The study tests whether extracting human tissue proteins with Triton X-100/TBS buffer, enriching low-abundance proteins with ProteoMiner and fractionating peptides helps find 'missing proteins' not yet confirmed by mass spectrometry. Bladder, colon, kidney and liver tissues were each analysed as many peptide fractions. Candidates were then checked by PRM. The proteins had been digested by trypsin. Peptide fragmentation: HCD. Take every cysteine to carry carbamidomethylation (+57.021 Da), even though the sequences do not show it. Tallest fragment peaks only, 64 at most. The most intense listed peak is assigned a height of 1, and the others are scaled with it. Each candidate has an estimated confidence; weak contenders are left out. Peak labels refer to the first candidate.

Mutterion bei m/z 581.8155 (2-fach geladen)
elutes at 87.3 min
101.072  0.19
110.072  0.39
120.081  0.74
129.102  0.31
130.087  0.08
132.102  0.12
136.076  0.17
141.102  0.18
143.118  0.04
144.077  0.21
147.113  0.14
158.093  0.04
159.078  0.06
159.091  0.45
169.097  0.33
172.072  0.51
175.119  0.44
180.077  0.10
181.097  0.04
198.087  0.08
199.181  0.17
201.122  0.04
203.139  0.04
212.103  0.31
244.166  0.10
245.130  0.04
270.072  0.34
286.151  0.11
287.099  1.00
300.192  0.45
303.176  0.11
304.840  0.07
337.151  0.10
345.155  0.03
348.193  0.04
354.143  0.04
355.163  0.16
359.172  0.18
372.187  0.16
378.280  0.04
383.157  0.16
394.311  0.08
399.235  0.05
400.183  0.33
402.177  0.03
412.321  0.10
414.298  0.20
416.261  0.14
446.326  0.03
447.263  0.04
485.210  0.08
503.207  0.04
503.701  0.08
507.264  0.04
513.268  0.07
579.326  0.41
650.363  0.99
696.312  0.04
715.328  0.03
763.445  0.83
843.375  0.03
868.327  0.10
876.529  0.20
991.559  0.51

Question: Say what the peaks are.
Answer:
Q immonium 101.07
Y immonium 136.08
a1 144.08
y1-NH3 158.09
b1 172.07
y1 175.12
b2-NH3 270.07
y2-NH3 286.15
b2 287.10
y2 303.18
int(LAY) 348.19
a3 372.19
b3-NH3 383.16
y3-NH3 399.24
b3 400.18
y3 416.26
b4 513.27
y4 579.33
y5 650.36
y6 763.45
y7 876.53
y8 991.56

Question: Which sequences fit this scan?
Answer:
1) [+43.0058]-QDLLAYLQR: 99%

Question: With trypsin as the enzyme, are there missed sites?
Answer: Missed cleavages: none.

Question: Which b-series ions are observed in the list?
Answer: b1, b2, b3 and b4.

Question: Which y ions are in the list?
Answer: y1, y2, y3, y4, y5, y6, y7 and y8.